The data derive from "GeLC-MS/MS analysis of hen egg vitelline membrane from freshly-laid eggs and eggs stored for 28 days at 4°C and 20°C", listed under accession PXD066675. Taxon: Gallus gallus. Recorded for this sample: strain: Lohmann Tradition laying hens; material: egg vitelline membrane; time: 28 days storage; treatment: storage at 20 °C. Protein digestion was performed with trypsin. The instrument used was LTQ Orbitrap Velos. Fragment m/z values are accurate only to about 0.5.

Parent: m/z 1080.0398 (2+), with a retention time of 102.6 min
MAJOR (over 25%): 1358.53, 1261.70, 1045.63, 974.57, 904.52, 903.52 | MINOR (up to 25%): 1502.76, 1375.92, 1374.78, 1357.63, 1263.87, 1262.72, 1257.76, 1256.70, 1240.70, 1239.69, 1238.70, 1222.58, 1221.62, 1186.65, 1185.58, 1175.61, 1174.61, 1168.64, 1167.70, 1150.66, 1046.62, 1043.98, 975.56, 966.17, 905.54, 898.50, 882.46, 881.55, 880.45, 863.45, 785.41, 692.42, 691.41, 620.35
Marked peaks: 620.35 [y5], 691.41 [y6], 903.52 [y8], 974.57 [y9], 1045.63 [y10], 1174.61 [y11], 1261.70 [y12], 1374.78 [y13], 1502.76 [y14], 966.17 [y18 2+], 785.41 [b7], 898.50 [b8], 1185.58 [b11], 1256.70 [b12], 1357.63 [y13-NH3], 880.45 [b8-H2O], 881.55 [b8-NH3], 1167.70 [b11-H2O], 1168.64 [b11-NH3], 1238.70 [b12-H2O], 1239.69 [b12-NH3], 692.42 [y6 13C], 882.46 [b8-NH3 13C], 904.52 [y8 13C], 975.56 [y9 13C], 1046.62 [y10 13C], 1175.61 [y11 13C], 1186.65 [b11 13C], 1240.70 [b12-NH3 13C], 1257.76 [b12 13C], 1262.72 [y12 13C], 1375.92 [y13 13C]
Proposed sequence: IDLSNNQISEAAPDAFQGLR
Match probability: 99%
Formula: C92H147N27O33; Calculated mass: 2158.0655 Da; Bonds covered: 10 of 19; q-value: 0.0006; Species: Gallus gallus; Neutral mass: 2158.065 Da; Order not shown by the fragments: I1-D2, L3-N6, P13-D14, F16-R20